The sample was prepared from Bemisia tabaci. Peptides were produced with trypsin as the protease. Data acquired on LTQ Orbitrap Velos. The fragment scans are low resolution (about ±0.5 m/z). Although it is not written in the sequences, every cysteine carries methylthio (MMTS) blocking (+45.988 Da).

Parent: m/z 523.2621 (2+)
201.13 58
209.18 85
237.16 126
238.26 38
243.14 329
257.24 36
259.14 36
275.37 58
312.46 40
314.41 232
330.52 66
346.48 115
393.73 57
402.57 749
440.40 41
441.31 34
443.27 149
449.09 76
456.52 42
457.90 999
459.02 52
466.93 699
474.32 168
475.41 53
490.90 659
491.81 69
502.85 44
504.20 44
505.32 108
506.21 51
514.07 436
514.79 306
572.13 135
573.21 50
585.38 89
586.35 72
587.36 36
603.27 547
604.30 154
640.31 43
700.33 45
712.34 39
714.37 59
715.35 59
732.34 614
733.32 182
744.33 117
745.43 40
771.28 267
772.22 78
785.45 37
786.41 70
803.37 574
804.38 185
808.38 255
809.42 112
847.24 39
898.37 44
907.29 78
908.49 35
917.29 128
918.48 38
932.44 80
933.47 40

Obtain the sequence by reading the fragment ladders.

The precursor has m/z 523.2621 and charge 2+, which gives a neutral mass of 1044.510 Da.

The y series is read from the C-terminus and starts from water plus a proton (19.018):
y2 275.37: +256.35 = possibly K/Q + K/Q
y3 346.48: +71.11 = A
y4 474.32: +127.84 = K/Q
y5 603.27: +128.95 = E
y6 732.34: +129.07 = E
y7 803.37: +71.03 = A
y8 932.44: +129.07 = E
Delta (MH+ - last y): 113.08 = possibly L/I

b ions, from the N-terminus, starting at a proton (1.007):
b2 243.14: +242.13 = maybe E + L/I, or K/Q + N; order not shown
b4 443.27: +200.13 = maybe A + E, or L/I + S, or T + V; order not shown
b5 572.13: +128.86 = E
b6 700.33: +128.20 = K/Q
b7 771.28: +70.95 = A
From the last b ion to the whole peptide (MH+, less water): 256.23 = possibly K/Q + K/Q

Reading, N- to C-terminus: [gap 113.08]EAEE(K/Q)A[gap 256.35] (unresolved stretches are given as masses).

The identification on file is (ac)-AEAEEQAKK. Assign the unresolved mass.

113.08 Da is (ac)-A, whose residues add up to 113.048.
256.35 Da is KK, whose residues add up to 256.190.
Whole peptide: calculated 1044.509 Da, measured 1044.510.

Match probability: 0.99
Peak annotations: 243.14 -> b(2); 257.24 -> y(2)-H2O; 275.37 -> y(2); 346.48 -> y(3); 402.57 -> y(7)^2; 443.27 -> b(4); 466.93 -> y(8)^2; 474.32 -> y(4); 475.41 -> y(4)+i; 514.07 -> precursor-H2O^2; 572.13 -> b(5); 573.21 -> b(5)+i; 585.38 -> y(5)-H2O; 603.27 -> y(5); 604.30 -> y(5)+i; 700.33 -> b(6); 714.37 -> y(6)-H2O; 732.34 -> y(6); 733.32 -> y(6)+i; 771.28 -> b(7); 772.22 -> b(7)+i; 785.45 -> y(7)-H2O; 786.41 -> y(7)-NH3; 803.37 -> y(7); 804.38 -> y(7)+i; 932.44 -> y(8); 933.47 -> y(8)+i